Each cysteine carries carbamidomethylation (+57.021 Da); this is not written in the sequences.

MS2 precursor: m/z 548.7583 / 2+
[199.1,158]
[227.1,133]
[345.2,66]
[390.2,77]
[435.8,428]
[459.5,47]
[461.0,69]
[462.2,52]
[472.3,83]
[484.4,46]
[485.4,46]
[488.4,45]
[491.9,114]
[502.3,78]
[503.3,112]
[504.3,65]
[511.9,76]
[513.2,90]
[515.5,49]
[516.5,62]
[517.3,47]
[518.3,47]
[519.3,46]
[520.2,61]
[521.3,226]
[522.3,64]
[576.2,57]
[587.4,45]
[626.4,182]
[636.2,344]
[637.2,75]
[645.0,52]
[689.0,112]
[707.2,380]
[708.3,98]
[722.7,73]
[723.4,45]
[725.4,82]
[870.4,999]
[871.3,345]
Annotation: [(521.3, "y4"), (636.2, "y5"), (707.2, "y6"), (870.4, "y7"), (435.8, "y7 2+"), (227.1, "b2"), (390.2, "b3"), (576.2, "b5"), (199.1, "a2"), (522.3, "y4 M+1"), (637.2, "y5 M+1"), (708.3, "y6 M+1"), (871.3, "y7 M+1")]
Top hit: ILYADCEGR
Probability: 0.99
Elemental formula: C46H73N13O16S; Precursor error: +0.1 ppm; Matched intensity: 64%; Bonds covered: 4 of 8; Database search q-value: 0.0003; Protein match: Putative 2-aminoethylphosphonate:pyruvateaminotransferase-likeprotein,putative (TCDM_03984, V5DIW5); Protein positions: 223-231; Protein's organism: Trypanosoma cruzi; Measured neutral mass: 1095.502 Da; Stretches of unproven order: C6-R9

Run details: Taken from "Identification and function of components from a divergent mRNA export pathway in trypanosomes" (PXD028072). The specimen is from Trypanosoma cruzi Dm28c. Sample conditions: strain: Dm28c; treatment: pull-down bait TcSub2. Digested with trypsin. Instrument | LTQ Orbitrap XL ETD. Fragment m/z values are accurate only to about 0.5.